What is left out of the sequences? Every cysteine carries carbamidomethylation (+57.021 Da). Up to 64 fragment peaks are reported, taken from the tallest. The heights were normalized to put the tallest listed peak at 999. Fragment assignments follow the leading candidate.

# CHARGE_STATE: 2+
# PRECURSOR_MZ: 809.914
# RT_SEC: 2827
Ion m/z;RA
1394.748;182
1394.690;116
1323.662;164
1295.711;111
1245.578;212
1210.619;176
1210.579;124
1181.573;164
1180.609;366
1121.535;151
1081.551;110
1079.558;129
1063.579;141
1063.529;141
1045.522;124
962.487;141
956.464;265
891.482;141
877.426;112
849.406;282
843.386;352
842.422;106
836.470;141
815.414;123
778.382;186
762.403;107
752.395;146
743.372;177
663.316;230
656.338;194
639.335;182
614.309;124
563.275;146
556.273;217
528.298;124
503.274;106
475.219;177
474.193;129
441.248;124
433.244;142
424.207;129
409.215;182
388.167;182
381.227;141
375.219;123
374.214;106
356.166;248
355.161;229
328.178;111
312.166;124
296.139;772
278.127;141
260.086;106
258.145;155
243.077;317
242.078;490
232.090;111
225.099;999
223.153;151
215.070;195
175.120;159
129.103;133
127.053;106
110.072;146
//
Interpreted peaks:
110.072,Imm-H
129.103,y1-18
225.099,b2
258.145,y2-18
278.127,b3-18
296.139,b3
375.219,y3
409.215,b4
433.244,int(AIFT)
503.274,y4
556.273,b5
639.335,b6-18
663.316,y5
752.395,b7-18
849.406,y7
962.487,y8
1045.522,y9-18
1063.529,y9
1210.619,y10
1323.662,y11
1394.748,y12
Ranked matches: {"SHAIFTISVCQVEK": "99%"}
Molecular formula: C71H115N19O22S
Calculated monoisotopic mass: 1617.8185 Da
Matched intensity: 40%
Bond coverage: 9 of 13
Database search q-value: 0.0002
Organism: Mus musculus

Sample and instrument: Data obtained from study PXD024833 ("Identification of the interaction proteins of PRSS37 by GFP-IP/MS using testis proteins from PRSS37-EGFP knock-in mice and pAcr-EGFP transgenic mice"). The sample was sourced from Mus musculus. The enzyme used for digestion was trypsin. Which instrument? TripleTOF 5600.